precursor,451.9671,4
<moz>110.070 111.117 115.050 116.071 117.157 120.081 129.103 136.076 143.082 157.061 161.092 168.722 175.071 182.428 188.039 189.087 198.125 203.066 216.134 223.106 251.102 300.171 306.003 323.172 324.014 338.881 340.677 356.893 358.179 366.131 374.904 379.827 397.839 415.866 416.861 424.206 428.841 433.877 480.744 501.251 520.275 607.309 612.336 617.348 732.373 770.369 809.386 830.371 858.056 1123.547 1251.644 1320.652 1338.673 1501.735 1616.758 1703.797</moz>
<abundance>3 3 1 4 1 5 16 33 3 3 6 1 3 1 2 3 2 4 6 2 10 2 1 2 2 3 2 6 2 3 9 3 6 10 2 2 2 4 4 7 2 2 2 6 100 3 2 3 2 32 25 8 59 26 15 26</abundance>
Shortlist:
1. TSDYSKYLDSRRAQD (99%)
Molecular formula: C75H117N23O29; Precursor mass error: +0.3 ppm; Share of listed intensity explained: 77%; Backbone bonds with an ion: 10 of 14
Marked peaks: 136.076 = imm. Y; 161.092 = a2; 175.071 = internal SD-CO; 189.087 = b2; 198.125 = internal SK-H2O; 203.066 = internal SD; 216.134 = internal SK; 223.106 = internal YS-CO; 251.102 = internal YS; 323.172 = y5^2; 358.179 = y6-NH3^2; 366.131 = internal SDY; 424.206 = y7^2; 480.744 = y8^2; 501.251 = y12^3; 520.275 = internal KYLD; 732.373 = y6; 830.371 = y7-NH3; 1123.547 = y9; 1251.644 = y10; 1320.652 = y11-H2O; 1338.673 = y11; 1501.735 = y12; 1616.758 = y13; 1703.797 = y14

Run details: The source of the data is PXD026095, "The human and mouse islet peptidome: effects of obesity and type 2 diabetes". The study covers Homo sapiens and Mus musculus. Which protease was used? None; the peptides were measured undigested. Tandem mass spectra were obtained on Q Exactive.